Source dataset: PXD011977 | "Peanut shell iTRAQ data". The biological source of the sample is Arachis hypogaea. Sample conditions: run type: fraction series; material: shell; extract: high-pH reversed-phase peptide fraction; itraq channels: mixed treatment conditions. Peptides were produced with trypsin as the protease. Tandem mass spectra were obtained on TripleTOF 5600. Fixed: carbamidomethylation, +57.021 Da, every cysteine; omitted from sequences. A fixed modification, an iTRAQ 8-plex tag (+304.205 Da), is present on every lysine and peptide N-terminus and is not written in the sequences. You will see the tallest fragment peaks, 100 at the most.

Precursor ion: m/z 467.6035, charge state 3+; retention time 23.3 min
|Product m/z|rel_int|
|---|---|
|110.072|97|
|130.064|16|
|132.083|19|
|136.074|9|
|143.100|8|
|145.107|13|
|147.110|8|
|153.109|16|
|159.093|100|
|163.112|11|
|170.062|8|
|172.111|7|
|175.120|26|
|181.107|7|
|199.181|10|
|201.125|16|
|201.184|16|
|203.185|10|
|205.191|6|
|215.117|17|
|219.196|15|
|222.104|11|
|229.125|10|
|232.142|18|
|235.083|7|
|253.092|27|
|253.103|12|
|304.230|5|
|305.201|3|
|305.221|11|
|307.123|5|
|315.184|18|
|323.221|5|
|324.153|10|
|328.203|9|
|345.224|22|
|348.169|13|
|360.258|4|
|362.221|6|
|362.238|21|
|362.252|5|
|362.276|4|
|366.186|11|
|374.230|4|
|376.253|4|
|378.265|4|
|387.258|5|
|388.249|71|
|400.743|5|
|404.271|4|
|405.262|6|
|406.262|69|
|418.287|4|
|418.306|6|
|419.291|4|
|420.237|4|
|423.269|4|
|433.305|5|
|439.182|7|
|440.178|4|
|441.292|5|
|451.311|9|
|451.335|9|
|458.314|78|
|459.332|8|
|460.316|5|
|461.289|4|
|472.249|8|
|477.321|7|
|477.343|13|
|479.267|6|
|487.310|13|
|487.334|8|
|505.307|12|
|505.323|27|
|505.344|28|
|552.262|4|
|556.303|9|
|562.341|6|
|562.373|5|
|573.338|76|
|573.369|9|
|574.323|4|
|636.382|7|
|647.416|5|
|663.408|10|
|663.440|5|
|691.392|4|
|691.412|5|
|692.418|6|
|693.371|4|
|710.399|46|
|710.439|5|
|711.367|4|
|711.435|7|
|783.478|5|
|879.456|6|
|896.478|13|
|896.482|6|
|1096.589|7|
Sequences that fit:
* TVWHDLIGR	confident
Modified residues: only the fixed ones | Elemental formula: C57[13C]7H101N18[15N]O16 | Monoisotopic mass: 1399.7879 Da | Intensity explained: 46% | Backbone bonds with an ion: 8 of 8 | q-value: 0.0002
Matched peaks: 110.07 imm H; 159.09 imm W; 175.12 y1; 215.12 y2-17; 232.14 y2; 328.20 y3-17; 345.22 y3; 378.27 a1; 406.26 b1; 458.31 y4; 472.25 b5(2+); 477.34 a2; 479.27 internal-HDLI; 552.26 internal-WHDL; 573.34 y5; 663.41 a3; 691.41 b3; 693.37 y6-17; 710.40 y6; 879.46 y7-17; 896.48 y7